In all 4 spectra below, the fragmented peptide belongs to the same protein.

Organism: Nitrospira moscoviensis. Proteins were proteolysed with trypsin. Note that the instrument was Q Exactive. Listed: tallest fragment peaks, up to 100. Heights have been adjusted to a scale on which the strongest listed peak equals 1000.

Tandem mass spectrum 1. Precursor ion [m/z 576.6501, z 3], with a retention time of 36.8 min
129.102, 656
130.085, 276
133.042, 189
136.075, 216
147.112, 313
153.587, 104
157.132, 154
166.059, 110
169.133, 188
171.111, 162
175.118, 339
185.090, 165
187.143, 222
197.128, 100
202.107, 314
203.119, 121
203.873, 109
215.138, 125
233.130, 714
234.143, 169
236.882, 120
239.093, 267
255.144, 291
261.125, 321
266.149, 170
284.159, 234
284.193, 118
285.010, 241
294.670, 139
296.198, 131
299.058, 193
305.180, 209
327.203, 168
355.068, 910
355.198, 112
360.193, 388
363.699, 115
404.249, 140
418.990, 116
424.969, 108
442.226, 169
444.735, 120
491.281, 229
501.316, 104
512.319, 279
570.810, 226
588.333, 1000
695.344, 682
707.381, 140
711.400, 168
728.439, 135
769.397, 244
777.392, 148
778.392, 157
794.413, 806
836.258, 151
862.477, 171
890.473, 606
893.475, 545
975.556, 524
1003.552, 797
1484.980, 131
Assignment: AIYRGESLIHPSVASK - 99%
Peak annotations: y1 = 147.112, y2 = 234.143, y3 = 305.180, y4 = 404.249, y5 = 491.281, y6 = 588.333, y6++ = 294.670, b7 = 777.392, b8 = 890.473, b9 = 1003.552, b10++ = 570.810, y1-H2O = 129.102, y1-NH3 = 130.085, y7-H2O = 707.381, a2 = 157.132, a8 = 862.477, a9 = 975.556, int PSV-H2O = 266.149, int PSV = 284.159, int PSVA = 355.198, int PSVAS = 442.226, imm(Y) = 136.075
Probable co-eluting peptide: M[Oxidation]IVVGASAYAR, 2+, precursor 577.30. Ions: y1 = 175.118, b2 = 261.125, b3 = 360.193, y7 = 695.344, y8 = 794.413, y9 = 893.475

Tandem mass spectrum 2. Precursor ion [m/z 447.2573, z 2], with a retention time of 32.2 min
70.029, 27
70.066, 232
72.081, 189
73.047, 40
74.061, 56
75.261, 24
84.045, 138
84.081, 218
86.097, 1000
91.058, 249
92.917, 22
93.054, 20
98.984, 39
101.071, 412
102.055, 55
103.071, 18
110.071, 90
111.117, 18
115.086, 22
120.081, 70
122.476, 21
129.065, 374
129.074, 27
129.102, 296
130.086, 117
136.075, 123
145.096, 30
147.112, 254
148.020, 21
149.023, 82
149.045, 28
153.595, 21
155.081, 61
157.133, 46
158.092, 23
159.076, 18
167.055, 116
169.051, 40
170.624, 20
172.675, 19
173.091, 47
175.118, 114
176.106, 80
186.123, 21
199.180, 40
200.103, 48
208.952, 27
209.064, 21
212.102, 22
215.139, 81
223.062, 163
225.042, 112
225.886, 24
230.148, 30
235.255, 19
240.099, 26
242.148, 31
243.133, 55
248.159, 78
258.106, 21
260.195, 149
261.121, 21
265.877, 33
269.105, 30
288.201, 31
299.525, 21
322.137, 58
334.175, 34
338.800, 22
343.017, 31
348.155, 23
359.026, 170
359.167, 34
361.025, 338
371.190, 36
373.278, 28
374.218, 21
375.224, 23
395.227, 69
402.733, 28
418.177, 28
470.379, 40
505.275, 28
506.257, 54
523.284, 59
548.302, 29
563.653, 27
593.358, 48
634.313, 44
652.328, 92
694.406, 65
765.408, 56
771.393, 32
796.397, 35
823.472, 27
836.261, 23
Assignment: AGATGYLLK - 99%
Peak annotations: y1 = 147.112, y2 = 260.195, y3 = 373.278, y5 = 593.358, y6 = 694.406, b2 = 129.065, b3 = 200.103, b7 = 634.313, y1-H2O = 129.102, y1-NH3 = 130.086, y7-H2O++ = 374.218, y8-H2O++ = 402.733, a2 = 101.071, int TGY = 322.137, int GYL = 334.175, imm(T) = 74.061, imm(K-NH3) = 84.081, imm(L/I) = 86.097, imm(Y) = 136.075
Probable co-eluting peptide: GALEQFTK, 2+, precursor 447.24. Ions: b3 = 242.148, y2 = 248.159, b4 = 371.190, y3 = 395.227, y4 = 523.284, y5 = 652.328, y6 = 765.408

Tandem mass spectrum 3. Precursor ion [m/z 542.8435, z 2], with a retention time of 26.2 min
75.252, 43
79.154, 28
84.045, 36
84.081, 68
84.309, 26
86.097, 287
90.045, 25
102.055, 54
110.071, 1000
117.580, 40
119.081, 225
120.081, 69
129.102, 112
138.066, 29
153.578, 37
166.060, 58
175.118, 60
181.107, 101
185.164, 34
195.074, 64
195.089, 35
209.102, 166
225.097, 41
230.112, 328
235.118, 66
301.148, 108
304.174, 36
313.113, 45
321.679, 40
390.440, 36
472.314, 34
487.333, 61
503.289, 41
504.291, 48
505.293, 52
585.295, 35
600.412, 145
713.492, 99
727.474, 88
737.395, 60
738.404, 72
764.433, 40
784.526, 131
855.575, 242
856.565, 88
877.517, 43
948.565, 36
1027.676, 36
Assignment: TQAAILAIRK - 99%
Peak annotations: y4 = 487.333, y5 = 600.412, y6 = 713.492, y7 = 784.526, y8 = 855.575, b2 = 230.112, b3 = 301.148, y1-H2O = 129.102, imm(Q-NH3) = 84.045, imm(K-NH3) = 84.081, imm(L/I) = 86.097

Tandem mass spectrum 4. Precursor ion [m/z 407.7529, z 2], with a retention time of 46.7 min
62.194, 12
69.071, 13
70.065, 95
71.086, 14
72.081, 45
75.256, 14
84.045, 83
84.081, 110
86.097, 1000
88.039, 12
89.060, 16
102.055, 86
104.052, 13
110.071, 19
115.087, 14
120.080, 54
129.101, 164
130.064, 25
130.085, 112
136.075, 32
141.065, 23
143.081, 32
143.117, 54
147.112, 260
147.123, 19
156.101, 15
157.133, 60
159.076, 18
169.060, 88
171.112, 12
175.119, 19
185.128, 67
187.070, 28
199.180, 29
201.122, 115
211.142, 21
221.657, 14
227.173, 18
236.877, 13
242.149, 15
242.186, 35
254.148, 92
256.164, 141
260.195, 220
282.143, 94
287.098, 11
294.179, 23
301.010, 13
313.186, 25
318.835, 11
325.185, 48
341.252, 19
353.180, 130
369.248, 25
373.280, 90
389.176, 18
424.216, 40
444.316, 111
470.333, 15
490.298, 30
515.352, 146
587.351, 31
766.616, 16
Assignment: EGLAAILK - 99%
Peak annotations: y1 = 147.112, y2 = 260.195, y3 = 373.280, y4 = 444.316, y5 = 515.352, b2 = 187.070, y1-H2O = 129.101, y1-NH3 = 130.085, y2-H2O = 242.186, b2-H2O = 169.060, b3-H2O = 282.143, b4-H2O = 353.180, b5-H2O = 424.216, a1 = 102.055, a2 = 159.076, int AA-CO = 115.087, int AA = 143.081, int GL-CO = 143.117, int LA-CO = 157.133, int GL = 171.112, int LA = 185.128, int IL-CO = 199.180, int IL = 227.173, int GLA = 242.149, int LAA = 256.164, int GLAA = 313.186, int LAAI = 369.248, imm(E-H2O) = 84.045, imm(K-NH3) = 84.081, imm(L/I) = 86.097

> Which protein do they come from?
Transcriptional regulatory protein LiaR (liaR, A0A0K2G7I0).

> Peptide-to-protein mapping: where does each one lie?
EGLAAILK (17-24), AGATGYLLK (98-106), AIYRGESLIHPSVASK (119-134), TQAAILAIRK (205-214).

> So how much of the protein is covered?
19% (43 of 223 residues).